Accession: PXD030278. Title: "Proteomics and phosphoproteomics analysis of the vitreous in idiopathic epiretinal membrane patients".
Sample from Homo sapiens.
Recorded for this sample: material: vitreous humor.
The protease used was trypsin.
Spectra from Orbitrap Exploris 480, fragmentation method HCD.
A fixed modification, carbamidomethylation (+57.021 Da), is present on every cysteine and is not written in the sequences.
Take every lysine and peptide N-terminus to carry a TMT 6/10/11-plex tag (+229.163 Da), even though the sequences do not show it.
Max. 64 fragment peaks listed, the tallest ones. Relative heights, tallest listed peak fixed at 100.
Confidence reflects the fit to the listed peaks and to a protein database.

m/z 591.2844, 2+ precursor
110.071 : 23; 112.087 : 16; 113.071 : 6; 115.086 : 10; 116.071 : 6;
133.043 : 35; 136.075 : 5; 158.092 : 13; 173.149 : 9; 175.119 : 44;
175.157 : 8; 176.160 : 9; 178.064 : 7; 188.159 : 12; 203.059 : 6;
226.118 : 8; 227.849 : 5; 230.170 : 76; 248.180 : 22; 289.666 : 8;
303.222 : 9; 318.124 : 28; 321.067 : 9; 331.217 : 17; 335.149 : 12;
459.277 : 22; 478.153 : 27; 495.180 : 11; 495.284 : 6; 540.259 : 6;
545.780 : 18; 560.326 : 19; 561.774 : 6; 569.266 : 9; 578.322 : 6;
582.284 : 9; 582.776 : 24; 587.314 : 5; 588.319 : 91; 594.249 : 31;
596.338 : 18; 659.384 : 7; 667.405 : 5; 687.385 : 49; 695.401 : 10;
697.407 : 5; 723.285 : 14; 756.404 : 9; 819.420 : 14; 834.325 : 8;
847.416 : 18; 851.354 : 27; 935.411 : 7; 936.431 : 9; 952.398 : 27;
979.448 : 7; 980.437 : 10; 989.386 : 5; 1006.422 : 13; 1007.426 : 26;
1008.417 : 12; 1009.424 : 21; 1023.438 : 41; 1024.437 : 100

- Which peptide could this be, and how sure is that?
  - TQEVCCR [confident]

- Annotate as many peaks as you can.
  Imm-R-NH3 = 112.087, Imm-C(cam) = 133.043, y1-NH3 = 158.092, y1 = 175.119, whole tag = 230.170, a1 = 303.222, y2-NH3 = 318.124, CC internal = 321.067, b1 = 331.217, y2 = 335.149, b2 = 459.277, y3-NH3 = 478.153, y3 = 495.180, a3 = 560.326, prec-H2O 2+ = 582.284, prec-NH3 2+ = 582.776, b3 = 588.319, y4 = 594.249, b4 = 687.385, y5 = 723.285, a5 = 819.420, y6-NH3 = 834.325, b5 = 847.416, y6 = 851.354

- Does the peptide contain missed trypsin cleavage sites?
  No missed cleavages.

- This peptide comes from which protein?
  Latent-transforming growth factor beta-binding protein 4 (LTBP4, Q8N2S1), residues 307 to 313.

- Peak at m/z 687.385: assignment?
  m/z 687.385 is b4: the first 4 residues (TQEV), charge 1+.

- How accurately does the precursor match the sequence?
  Using the theoretical m/z of 591.2839, one obtains an error of +0.9 ppm.